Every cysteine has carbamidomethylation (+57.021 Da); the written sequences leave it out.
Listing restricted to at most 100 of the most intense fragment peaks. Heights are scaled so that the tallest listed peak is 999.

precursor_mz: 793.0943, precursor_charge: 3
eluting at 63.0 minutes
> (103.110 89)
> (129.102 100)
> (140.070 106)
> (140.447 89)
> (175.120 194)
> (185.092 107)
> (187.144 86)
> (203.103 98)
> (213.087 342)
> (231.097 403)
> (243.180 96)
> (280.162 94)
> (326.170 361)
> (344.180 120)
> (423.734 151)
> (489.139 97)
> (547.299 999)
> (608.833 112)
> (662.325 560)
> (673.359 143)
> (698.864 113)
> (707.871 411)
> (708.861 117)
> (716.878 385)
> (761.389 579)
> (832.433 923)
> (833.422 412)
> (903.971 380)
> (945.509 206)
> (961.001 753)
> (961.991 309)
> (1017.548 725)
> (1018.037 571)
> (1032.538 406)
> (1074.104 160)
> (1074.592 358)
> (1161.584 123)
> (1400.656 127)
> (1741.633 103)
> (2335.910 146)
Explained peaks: [(175.120, "y1"), (203.103, "a2"), (213.087, "b2-H2O"), (231.097, "b2"), (326.170, "b3-H2O"), (344.180, "b3"), (423.734, "b7-H2O(2+)"), (547.299, "y4"), (608.833, "b11(2+)"), (662.325, "y5"), (673.359, "b12(2+)"), (707.871, "b13-H2O(2+)"), (716.878, "b13(2+)"), (761.389, "y6"), (832.433, "y7"), (903.971, "y16(2+)"), (945.509, "y8"), (961.001, "y17(2+)"), (1017.548, "y18(2+)"), (1032.538, "y9"), (1074.104, "y19(2+)"), (1074.592, "b9"), (1161.584, "y10")]
Best hit: ETIINHRLPAAESLAVDWVSR 0.99
Modifications: none
Calculated mass: 2376.2550 Da
Precursor error: +2.6 ppm
Backbone bonds with an ion: 13 of 20
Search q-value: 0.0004
Taxon: Homo sapiens

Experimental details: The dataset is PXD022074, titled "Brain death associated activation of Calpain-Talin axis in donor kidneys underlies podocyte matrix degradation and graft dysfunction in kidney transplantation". This one is from Homo sapiens. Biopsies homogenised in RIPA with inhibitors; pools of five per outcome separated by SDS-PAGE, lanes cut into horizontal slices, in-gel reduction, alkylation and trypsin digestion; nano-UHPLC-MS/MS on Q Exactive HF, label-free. The sample: run type: fraction series; material: kidney cortex biopsy, pooled; fraction: gel slice 01. Digestion protease: trypsin. Spectra from Q Exactive HF.